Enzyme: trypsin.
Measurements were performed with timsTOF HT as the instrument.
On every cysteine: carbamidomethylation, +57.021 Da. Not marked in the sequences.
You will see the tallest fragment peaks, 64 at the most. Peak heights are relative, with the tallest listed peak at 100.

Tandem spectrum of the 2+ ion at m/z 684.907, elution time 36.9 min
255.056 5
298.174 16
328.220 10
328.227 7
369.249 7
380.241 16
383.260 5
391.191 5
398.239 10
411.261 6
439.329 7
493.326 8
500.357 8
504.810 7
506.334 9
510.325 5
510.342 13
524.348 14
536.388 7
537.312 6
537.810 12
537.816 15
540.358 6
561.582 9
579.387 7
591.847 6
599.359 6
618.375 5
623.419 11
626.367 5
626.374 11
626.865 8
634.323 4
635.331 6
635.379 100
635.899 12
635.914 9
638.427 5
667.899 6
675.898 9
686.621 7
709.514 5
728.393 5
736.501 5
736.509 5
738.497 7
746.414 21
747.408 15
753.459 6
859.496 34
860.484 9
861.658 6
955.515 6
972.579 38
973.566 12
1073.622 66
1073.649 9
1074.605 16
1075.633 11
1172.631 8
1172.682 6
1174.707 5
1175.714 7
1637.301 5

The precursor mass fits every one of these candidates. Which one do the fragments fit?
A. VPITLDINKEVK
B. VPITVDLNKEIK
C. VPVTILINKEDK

Choose C, VPVTILINKEDK. How many b and y ions match? 4 for A, 5 for B and 10 for C.

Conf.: confident
What each peak is: 635.379 (y11(2+)) | 1073.622 (y9) | 972.579 (y8) | 859.496 (y7) | 746.414 (y6) | 524.348 (internal PVTIL) | 623.419 (b6) | 675.898 (parent-H2O(2+)) | 626.865 (y11-NH3(2+)) | 328.227 (internal TIL) | 537.312 (y9(2+)) | 411.261 (internal PVTI) | 1172.682 (y10) | 736.501 (b7) | 728.393 (y6-H2O) | 626.367 (y11-H2O(2+)) | 510.325 (b5) | 391.191 (y3)